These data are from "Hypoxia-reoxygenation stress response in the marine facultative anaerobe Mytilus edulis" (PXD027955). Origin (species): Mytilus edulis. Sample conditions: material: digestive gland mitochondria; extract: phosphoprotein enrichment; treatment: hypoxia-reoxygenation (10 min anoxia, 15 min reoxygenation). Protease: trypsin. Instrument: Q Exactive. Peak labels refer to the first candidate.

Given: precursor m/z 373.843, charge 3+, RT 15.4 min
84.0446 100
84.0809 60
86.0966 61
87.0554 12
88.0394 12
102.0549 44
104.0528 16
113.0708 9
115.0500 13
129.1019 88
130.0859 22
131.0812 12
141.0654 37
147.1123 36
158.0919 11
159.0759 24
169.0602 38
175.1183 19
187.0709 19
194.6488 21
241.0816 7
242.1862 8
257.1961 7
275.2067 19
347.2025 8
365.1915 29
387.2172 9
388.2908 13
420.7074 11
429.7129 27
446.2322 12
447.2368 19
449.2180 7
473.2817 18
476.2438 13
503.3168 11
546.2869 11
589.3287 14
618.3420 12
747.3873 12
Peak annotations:
- 147.1123: y1 +K
- 275.2067: y2 +K
- 388.2908: y3 +L
- 194.6488: y3 2+
- 503.3168: y4 +D
- 618.3420: y5 +D
- 747.3873: y6 +E
- 187.0709: b2 +EG
- 129.1019: y1-H2O
- 130.0859: y1-NH3
- 257.1961: y2-H2O
- 365.1915: y6-H2O 2+
- 429.7129: y7-H2O 2+
- 169.0602: b2-H2O
- 102.0549: a1
- 159.0759: a2
- 87.0554: int GG-CO
- 115.0500: int GG
- 242.1862: int LK
- 84.0446: immonium E-H2O
- 84.0809: immonium K-NH3
- 86.0966: immonium L/I
- 88.0394: immonium D
Rank 1: EGGEEDDLKK [confident]
Chemical formula: C45H74N12O21; Monoisotopic mass: 1118.5091 Da; Bonds covered: 7 of 9; Protein match: NAD-dependent epimerase/dehydratase domain-containing protein (MEDL_32712, A0A8S3SEA7); Protein positions: 391-400; Precursor neutral mass: 1118.507 Da; Stretches of unproven order: E1-G2, G3-E4